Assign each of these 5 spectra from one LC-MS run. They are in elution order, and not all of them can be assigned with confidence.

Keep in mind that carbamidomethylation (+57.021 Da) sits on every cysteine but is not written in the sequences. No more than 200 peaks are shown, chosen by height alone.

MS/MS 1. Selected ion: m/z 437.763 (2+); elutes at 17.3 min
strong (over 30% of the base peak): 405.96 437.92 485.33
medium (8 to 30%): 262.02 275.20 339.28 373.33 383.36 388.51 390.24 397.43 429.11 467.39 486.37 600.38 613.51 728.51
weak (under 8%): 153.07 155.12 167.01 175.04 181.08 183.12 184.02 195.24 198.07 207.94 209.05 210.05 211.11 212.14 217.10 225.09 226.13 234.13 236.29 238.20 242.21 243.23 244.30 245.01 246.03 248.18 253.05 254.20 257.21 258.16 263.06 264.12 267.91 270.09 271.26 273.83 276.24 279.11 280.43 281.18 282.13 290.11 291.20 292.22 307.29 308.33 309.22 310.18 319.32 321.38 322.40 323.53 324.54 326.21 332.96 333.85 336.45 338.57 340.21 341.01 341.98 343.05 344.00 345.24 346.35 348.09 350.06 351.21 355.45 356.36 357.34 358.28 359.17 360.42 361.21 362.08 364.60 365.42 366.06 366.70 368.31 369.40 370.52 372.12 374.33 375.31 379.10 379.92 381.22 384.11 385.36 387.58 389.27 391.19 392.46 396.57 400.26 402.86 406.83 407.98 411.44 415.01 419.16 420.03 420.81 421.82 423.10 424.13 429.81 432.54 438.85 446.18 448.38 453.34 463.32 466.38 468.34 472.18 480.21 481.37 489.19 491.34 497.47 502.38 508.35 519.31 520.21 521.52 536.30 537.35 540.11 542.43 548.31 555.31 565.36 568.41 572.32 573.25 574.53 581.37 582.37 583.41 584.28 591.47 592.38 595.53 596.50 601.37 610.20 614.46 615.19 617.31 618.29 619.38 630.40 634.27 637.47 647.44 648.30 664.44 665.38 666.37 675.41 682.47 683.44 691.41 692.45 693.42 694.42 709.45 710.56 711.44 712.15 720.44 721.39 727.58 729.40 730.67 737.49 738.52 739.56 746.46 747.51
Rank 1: M[+15.9949]NKPLKK [high]
Ions assigned: 234.13 is a2+, 243.23 is y4++, 257.21 is y2-H2O+, 262.02 is b2+, 275.20 is y2+, 388.51 is y3+, 390.24 is b3+, 391.19 is b3+ M+1, 429.11 is precursor-H2O++, 485.33 is y4+, 486.37 is y4+ M+1, 582.37 is b5-H2O+, 600.38 is b5+, 601.37 is b5+ M+1, 613.51 is y5+, 614.46 is y5+ M+1, 727.58 is y6+, 728.51 is b6+, 729.40 is b6+ M+1

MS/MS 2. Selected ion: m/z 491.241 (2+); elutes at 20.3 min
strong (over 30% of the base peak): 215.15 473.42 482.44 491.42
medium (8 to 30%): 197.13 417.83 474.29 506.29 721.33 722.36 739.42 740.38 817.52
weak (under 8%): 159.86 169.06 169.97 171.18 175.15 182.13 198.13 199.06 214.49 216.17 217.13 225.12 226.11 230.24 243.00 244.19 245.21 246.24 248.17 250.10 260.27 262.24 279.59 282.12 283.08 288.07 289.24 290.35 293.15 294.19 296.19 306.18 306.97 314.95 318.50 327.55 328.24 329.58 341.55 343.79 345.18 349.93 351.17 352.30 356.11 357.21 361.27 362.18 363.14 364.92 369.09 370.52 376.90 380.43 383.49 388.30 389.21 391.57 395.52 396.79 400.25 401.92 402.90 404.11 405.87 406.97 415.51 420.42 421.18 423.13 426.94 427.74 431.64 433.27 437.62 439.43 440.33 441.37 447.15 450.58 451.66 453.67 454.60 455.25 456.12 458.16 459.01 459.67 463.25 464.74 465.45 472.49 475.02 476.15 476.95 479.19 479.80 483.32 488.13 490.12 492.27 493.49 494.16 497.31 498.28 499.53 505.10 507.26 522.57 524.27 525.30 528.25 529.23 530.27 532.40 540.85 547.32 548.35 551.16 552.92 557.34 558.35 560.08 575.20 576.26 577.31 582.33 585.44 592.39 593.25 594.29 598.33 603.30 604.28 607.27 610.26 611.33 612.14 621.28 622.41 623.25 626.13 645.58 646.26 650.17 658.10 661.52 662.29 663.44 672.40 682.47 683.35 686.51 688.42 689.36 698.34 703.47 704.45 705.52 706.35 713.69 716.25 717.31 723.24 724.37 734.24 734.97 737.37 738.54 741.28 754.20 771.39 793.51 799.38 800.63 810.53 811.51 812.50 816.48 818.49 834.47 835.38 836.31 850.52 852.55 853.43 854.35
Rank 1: no confident match

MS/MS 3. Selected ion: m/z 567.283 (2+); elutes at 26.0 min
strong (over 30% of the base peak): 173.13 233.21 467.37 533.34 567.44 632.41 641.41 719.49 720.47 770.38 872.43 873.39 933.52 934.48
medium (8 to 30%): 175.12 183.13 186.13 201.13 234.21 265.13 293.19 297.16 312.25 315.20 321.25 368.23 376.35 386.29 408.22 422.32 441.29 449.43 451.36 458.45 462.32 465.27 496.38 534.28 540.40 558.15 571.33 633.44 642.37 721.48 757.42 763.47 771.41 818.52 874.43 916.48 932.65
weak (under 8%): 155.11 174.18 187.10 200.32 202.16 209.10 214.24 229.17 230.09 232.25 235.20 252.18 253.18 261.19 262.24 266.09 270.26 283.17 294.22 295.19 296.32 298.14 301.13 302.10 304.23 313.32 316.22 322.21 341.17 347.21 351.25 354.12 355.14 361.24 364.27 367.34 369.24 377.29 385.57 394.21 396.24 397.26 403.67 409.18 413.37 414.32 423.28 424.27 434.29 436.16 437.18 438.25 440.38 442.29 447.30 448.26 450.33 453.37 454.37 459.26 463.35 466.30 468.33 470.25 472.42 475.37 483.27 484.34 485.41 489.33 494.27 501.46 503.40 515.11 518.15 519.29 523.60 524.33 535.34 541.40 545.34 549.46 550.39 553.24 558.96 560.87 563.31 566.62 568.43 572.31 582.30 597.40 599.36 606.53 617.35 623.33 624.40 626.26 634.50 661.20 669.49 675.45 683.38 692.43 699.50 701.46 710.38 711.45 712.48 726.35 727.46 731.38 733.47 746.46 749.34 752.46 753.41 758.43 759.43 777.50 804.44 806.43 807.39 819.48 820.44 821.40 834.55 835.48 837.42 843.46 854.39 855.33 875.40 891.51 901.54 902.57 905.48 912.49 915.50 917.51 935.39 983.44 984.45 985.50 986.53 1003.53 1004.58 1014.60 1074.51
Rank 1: SIYETVEHR [high]
Ions assigned: 173.13 is a2+, 175.12 is y1+, 183.13 is b2-H2O+, 201.13 is b2+, 312.25 is y2+, 321.25 is y5++, 364.27 is b3+, 441.29 is y3+, 442.29 is y3+ M+1, 465.27 is a4+, 467.37 is y7++, 540.40 is y4+, 541.40 is y4+ M+1, 641.41 is y5+, 642.37 is y5+ M+1, 675.45 is b6-H2O+, 752.46 is y6-H2O+, 770.38 is y6+, 771.41 is y6+ M+1, 804.44 is b7-H2O+, 915.50 is y7-H2O+, 916.48 is y7-NH3+, 917.51 is y7-NH3+ M+1, 933.52 is y7+, 934.48 is y7+ M+1

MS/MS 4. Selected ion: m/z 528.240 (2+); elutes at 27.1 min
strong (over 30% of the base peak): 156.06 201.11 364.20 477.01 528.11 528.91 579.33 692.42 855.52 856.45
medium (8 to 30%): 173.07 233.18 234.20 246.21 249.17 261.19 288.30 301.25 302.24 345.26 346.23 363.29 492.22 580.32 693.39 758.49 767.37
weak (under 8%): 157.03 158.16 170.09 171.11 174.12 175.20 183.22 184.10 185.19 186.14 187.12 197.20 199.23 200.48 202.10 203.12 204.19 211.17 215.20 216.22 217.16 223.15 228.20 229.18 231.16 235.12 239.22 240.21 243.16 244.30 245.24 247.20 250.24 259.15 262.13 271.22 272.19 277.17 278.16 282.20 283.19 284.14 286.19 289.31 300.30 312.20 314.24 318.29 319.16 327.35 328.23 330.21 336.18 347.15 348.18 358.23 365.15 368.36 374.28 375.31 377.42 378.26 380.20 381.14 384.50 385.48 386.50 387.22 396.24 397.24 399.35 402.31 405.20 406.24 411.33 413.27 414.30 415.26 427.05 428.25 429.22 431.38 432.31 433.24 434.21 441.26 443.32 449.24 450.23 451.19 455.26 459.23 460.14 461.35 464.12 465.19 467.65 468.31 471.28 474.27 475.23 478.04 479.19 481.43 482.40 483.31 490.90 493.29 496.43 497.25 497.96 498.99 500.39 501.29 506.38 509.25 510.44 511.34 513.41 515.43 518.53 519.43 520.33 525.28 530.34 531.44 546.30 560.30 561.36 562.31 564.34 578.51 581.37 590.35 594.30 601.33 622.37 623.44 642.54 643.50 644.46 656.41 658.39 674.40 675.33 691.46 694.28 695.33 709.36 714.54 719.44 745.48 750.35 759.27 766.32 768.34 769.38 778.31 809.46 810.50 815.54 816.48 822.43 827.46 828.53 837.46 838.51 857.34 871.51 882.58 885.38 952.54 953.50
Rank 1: none found

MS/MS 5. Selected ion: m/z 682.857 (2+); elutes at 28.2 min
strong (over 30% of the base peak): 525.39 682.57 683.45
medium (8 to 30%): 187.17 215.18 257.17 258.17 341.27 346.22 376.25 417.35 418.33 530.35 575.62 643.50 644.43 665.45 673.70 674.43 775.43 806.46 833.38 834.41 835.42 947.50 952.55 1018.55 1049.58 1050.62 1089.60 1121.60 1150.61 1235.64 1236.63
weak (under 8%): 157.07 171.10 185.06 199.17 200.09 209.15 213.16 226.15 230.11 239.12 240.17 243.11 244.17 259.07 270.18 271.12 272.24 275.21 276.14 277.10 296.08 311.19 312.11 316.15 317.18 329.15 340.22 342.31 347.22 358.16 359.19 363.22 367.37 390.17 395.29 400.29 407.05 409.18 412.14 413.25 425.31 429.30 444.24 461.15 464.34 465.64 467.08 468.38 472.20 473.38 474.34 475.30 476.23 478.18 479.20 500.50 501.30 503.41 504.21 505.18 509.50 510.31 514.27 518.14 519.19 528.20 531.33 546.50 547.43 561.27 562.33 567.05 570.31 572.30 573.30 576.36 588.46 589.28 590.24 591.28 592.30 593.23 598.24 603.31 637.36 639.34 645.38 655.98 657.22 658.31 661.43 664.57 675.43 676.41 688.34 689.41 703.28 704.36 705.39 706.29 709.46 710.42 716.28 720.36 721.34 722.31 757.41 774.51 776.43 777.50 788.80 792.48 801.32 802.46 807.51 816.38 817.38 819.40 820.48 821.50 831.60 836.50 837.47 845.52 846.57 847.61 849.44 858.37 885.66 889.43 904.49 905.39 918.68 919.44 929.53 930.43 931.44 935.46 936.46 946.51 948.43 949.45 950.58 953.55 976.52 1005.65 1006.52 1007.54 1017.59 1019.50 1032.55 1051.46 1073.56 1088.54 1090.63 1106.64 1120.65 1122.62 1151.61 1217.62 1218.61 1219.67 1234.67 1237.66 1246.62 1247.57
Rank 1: TLTPDQYAVTQK [very high]
Ions assigned: 187.17 is a2+, 215.18 is b2+, 257.17 is y2-H2O+, 275.21 is y2+, 316.15 is b3+, 376.25 is y3+, 395.29 is b4-H2O+, 413.25 is b4+, 525.39 is y9++, 528.20 is b5+, 546.50 is y5+, 547.43 is y5+ M+1, 639.34 is b6-NH3+, 673.70 is precursor-H2O++, 709.46 is y6+, 710.42 is y6+ M+1, 801.32 is b7-H2O+, 819.40 is b7+, 837.47 is y7+, 952.55 is y8+, 953.55 is y8+ M+1, 1032.55 is y9-NH3+, 1049.58 is y9+, 1050.62 is y9+ M+1, 1073.56 is b10-NH3+, 1150.61 is y10+, 1151.61 is y10+ M+1, 1218.61 is b11+, 1219.67 is b11+ M+1

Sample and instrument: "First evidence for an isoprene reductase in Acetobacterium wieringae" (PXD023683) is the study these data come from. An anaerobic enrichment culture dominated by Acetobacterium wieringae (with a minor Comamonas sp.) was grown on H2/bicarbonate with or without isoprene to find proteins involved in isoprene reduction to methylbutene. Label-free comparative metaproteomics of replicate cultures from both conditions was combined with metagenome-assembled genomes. Sample details: organism: enrichment culture (Acetobacterium wieringae and Comamonas sp.); material: cells; medium: H2/bicarbonate minimal medium; treatment: isoprene; time: 10 days. Protease used: trypsin. Instrument: Orbitrap Fusion Lumos, HCD. Fragments were measured at unit resolution, so match them within 0.5 m/z.